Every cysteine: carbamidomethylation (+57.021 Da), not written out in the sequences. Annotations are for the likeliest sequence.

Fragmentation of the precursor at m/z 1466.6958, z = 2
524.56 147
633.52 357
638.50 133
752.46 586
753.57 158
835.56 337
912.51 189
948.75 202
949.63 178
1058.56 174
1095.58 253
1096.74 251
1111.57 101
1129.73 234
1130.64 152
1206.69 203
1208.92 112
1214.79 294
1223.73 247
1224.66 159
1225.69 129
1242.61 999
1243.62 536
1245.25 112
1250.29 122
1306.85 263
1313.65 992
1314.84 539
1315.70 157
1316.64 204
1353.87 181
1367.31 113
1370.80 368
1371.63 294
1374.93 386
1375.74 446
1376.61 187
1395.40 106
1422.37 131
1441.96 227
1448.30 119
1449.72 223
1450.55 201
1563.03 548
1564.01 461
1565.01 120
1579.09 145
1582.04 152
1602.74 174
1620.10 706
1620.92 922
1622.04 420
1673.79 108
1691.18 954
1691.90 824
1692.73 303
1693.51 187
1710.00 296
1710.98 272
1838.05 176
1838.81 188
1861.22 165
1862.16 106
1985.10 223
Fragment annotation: 633.52 (y5); 835.56 (y7); 948.75 (y8); 1095.58 (y9); 1223.73 (y10); 1563.03 (y13); 1620.10 (y14); 1691.18 (y15); 1861.22 (y17); 1374.93 (y24^2+); 524.56 (b5); 752.46 (b7); 912.51 (b8); 1129.73 (b10); 1242.61 (b11); 1313.65 (b12); 1370.80 (b13); 1710.00 (b16); 1838.05 (b17); 1985.10 (b18); 1206.69 (y10-NH3); 1111.57 (b10-H2O); 1449.72 (b14-H2O); 1691.90 (b16-H2O); 1214.79 (a11); 753.57 (b7 iso1); 1130.64 (b10 iso1); 1243.62 (b11 iso1); 1314.84 (b12 iso1); 1371.63 (b13 iso1); 1450.55 (b14-H2O iso1); 1564.01 (y13 iso1); 1692.73 (b16-H2O iso1); 1710.98 (b16 iso1); 1862.16 (y17 iso1)
Proposed sequence: AIHMALDCCGIAGPLEQFISDTCPKK
Certainty: 99%
Modified residues: only the fixed ones
Chemical formula: C125H202N34O39S4
Theoretical neutral mass: 2931.3751 Da
Matched intensity: 69%
Bond coverage: 14 of 25
Source protein: CD9 antigen (Cd9, P40240)
Residues: 143-168
Order not shown by the fragments: A1-I2, H3-A5, L6-D7, P14-E16, S20-D21, T22-K26

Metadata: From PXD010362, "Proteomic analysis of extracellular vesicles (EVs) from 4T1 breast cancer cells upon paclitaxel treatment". Organism(s): Mus musculus. Recorded for this sample: strain: 4T1; material: extracellular vesicles; treatment: paclitaxel; time: 72 h; medium: EV-depleted medium with 5% FBS. Tandem mass spectra were obtained on LTQ Orbitrap Elite. Fragment tolerance: 0.5 m/z.